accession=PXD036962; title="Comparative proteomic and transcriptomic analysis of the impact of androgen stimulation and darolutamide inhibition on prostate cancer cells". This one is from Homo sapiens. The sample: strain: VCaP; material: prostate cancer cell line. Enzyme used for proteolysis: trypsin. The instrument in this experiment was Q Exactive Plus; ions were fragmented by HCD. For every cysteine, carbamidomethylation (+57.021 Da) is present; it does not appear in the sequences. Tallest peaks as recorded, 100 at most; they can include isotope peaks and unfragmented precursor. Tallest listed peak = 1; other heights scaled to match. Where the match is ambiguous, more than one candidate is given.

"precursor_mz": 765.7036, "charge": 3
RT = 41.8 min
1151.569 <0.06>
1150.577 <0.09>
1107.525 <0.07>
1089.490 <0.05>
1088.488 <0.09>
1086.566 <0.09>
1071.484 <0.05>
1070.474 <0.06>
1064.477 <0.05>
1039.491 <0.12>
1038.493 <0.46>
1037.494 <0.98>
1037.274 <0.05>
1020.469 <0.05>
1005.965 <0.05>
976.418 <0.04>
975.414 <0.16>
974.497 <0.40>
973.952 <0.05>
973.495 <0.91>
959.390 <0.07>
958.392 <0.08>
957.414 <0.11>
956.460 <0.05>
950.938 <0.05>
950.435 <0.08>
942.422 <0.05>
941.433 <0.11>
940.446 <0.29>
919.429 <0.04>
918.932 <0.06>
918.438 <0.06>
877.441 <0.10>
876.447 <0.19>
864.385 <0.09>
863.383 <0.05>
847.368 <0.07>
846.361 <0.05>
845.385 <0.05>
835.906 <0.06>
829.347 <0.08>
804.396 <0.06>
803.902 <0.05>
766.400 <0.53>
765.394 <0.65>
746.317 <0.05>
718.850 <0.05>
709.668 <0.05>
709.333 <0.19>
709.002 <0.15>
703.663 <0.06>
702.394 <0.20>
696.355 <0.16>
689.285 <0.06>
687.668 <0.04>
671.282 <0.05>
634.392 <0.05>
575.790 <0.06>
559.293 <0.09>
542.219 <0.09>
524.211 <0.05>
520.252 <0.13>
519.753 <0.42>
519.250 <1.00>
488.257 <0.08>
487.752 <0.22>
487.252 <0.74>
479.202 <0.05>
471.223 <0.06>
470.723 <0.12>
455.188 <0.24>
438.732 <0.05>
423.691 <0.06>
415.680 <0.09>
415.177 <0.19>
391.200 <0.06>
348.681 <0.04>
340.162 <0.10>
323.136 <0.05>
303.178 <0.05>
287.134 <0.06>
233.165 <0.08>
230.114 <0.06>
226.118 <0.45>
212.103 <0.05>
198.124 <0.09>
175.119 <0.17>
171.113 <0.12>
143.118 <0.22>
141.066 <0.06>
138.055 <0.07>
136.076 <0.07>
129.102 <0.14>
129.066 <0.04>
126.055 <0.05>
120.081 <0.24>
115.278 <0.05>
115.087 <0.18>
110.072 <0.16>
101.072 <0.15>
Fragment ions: 101.072 Q immonium; 110.072 H immonium; 120.081 F immonium; 143.118 a2+; 171.113 b2+; 175.119 y1+; 287.134 int(GTQ); 303.178 y2+; 340.162 int(PQN); 348.681 y5++; 455.188 int(PQND); 470.723 y7++; 471.223 y7++ isotope; 487.252 y8-CH4SO++; 487.752 y8-CH4SO++ isotope; 488.257 y8-CH4SO++ 2nd isotope; 519.250 y8++; 519.753 y8++ isotope; 520.252 y8++ 2nd isotope; 542.219 int(PQNDS); 559.293 y4+; 575.790 y9++; 689.285 int(PQNDSF); 696.355 y5+; 709.002 y18+++; 709.333 y18+++ isotope; 709.668 y18+++ 2nd isotope; 718.850 y12++; 803.902 y14-CH4SO++; 835.906 y14++; 876.447 y7-CH4SO+; 918.438 y16-CH4SO++; 918.932 y16-CH4SO++ isotope; 919.429 y16-CH4SO++ 2nd isotope; 940.446 y7+; 941.433 y16-H2O++; 950.435 y16++; 950.938 y16++ isotope; 973.495 y8-CH4SO+; 974.497 y8-CH4SO+ isotope; 1005.965 y17-NH3++; 1020.469 y8-NH3+; 1037.494 y8+; 1038.493 y8+ isotope; 1039.491 y8+ 2nd isotope; 1150.577 y9+
Best hit: VAPQNDSFGTQLPPM[+15.9949]HQQQR
Confidence: confident
Modifications: oxidation on M15
Calculated mass: 2294.0862 Da
Precursor error: +1.2 ppm
Explained intensity: 63%
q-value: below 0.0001
Protein match: Isoform 2 of Far upstream element-binding protein 1 (FUBP1, Q96AE4-2)
Residues: 78-97
Protein's organism: Homo sapiens
Neutral mass: 2294.089 Da
Stretches of unproven order: V1-A2, P3-Q4, N5-D6, S7-F8, G9-Q11, P14-M15